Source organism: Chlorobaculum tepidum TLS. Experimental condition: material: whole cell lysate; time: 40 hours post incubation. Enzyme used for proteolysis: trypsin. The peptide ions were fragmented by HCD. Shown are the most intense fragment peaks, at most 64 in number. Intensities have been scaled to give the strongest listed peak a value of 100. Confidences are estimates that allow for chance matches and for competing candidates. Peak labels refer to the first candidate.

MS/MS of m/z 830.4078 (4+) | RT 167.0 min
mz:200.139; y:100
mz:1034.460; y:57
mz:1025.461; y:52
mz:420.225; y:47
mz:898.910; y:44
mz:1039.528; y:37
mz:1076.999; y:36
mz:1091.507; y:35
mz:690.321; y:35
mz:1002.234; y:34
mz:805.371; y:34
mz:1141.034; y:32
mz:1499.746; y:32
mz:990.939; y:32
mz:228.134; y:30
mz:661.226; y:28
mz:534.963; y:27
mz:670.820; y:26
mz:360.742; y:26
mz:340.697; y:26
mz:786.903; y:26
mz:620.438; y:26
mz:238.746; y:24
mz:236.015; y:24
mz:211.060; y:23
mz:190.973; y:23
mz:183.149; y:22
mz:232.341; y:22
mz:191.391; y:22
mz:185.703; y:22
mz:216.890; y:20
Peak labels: b6 at 690.321; b14^2 at 805.371; b19^2 at 990.939; b20-H2O^2 at 1025.461; b20^2 at 1034.460; y9 at 1039.528
First choice: ASRPYDVDRDGFVMGEGAGSLVIETYESAVK
Estimated confidence: low
Measured neutral mass: 3317.602 Da